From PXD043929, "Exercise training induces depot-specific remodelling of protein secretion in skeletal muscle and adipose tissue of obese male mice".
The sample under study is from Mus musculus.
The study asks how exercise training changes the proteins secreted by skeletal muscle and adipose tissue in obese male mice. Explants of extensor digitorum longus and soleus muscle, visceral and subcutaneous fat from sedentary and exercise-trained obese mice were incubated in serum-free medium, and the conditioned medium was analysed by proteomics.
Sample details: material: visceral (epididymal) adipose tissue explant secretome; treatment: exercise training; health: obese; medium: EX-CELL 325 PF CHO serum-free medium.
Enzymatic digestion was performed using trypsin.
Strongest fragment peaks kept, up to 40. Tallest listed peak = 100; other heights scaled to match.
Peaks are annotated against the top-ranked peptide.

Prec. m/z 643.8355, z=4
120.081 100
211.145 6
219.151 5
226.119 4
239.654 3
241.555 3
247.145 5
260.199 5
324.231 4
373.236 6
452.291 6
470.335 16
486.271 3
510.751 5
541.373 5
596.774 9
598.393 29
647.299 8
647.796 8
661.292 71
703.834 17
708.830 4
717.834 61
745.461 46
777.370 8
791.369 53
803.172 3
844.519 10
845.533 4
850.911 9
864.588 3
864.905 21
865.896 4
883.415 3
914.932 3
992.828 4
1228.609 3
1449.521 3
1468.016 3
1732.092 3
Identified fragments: {"260.199": "y2 +LK", "470.335": "y4 +PL", "541.373": "y5 +A", "598.393": "y6 +G", "745.461": "y7 +F", "373.236": "y7++", "844.519": "y8 +V", "510.751": "b9++", "596.774": "b11++ +GD", "661.292": "b12++ +E", "717.834": "b13++ +I", "791.369": "b14++ +F", "864.905": "b15++ +F", "708.830": "b13-H2O++", "211.145": "int. PL", "219.151": "int. FV-CO", "226.119": "int. PQ", "247.145": "int. FV", "324.231": "int. PLL", "120.081": "imm F"}
Interpretation: RPQTVEGDHGDEIFFVFGAPLLK - 0.99
Modified residues: none | Theoretical neutral mass: 2571.3122 Da | Precursor mass error: +0.3 ppm | Share of listed intensity explained: 83% | Bonds covered: 11 of 22 | Protein: Carboxylesterase 1C (Ces1c, P23953) | Observed mass: 2571.313 Da